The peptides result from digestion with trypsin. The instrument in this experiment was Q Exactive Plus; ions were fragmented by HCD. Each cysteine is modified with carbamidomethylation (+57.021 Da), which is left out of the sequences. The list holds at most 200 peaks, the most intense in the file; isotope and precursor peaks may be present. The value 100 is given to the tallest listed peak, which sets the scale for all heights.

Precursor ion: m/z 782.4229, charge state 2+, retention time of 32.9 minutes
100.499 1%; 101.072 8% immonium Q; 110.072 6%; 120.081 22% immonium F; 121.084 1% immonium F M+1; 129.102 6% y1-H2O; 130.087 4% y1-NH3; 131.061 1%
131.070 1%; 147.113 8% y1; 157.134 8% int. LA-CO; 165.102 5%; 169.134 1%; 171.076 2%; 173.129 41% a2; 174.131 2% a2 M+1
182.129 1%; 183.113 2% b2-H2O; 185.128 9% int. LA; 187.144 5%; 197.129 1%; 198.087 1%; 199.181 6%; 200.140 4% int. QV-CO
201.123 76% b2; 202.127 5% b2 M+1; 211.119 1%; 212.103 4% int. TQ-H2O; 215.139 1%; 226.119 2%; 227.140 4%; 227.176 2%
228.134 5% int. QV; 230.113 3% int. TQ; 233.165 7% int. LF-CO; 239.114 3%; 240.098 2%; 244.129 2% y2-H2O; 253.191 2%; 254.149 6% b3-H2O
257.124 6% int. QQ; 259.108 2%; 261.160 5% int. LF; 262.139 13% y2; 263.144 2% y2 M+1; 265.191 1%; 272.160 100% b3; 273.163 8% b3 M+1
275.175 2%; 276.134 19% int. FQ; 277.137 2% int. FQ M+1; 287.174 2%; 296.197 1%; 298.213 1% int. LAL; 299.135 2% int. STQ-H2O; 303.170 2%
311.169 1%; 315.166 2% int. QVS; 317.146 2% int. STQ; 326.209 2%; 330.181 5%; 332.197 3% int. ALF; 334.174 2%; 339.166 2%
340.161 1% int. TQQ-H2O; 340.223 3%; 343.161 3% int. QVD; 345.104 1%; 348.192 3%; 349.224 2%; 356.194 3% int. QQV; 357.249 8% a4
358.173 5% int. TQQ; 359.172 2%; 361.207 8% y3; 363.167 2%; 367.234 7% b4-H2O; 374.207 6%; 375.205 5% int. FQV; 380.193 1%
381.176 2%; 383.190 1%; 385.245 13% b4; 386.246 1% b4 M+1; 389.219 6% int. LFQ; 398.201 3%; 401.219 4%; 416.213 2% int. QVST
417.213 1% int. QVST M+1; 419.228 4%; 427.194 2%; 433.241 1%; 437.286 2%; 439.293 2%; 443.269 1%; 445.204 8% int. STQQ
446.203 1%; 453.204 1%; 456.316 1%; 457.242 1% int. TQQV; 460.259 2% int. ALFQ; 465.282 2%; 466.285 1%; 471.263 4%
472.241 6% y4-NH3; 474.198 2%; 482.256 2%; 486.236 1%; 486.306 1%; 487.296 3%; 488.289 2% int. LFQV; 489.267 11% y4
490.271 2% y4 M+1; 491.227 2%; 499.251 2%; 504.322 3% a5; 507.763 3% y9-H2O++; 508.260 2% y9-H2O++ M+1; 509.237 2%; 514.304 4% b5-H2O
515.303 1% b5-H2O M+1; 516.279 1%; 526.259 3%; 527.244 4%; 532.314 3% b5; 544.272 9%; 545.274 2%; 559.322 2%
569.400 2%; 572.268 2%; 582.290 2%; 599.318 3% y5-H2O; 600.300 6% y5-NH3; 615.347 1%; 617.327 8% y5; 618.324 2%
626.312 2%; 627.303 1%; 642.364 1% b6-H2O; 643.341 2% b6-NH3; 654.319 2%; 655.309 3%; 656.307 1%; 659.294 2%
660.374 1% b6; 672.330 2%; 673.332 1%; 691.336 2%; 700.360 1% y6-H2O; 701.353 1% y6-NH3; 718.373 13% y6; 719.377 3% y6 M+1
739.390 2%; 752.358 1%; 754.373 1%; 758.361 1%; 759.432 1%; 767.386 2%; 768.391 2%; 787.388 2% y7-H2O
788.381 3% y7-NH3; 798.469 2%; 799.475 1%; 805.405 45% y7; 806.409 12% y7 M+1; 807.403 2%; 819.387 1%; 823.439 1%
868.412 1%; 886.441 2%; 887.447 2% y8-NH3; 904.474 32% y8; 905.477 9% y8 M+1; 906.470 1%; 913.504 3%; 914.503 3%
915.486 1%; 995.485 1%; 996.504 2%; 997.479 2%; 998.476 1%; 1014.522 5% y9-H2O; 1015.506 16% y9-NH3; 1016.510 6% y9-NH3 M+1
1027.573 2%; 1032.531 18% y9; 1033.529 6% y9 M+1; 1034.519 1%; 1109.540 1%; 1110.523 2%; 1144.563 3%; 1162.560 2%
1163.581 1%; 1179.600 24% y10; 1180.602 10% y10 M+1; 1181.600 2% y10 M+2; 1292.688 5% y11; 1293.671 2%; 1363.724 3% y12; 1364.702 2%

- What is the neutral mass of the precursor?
  1562.831 Da = 2 × (m/z − 1.00728).

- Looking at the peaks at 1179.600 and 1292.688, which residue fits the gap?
  The gap amounts to 113.088; the matching residue is leucine or isoleucine (L/I) at residue mass 113.084.

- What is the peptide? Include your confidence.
  SLALFQVSTQQVDK
Assignment confidence: confident

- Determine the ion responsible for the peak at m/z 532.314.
  Peak at m/z 532.314, assigned b5: the first 5 residues (SLALF), charge 1+.

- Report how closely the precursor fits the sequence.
  Compared with the calculated m/z (782.4225), the error amounts to +0.5 ppm.

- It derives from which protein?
  Uncharacterized protein (A1356_13645, A0A291IJE5, Methylomonas koyamae), residues 238 to 251; the same sequence is also encoded elsewhere (other genes: 1).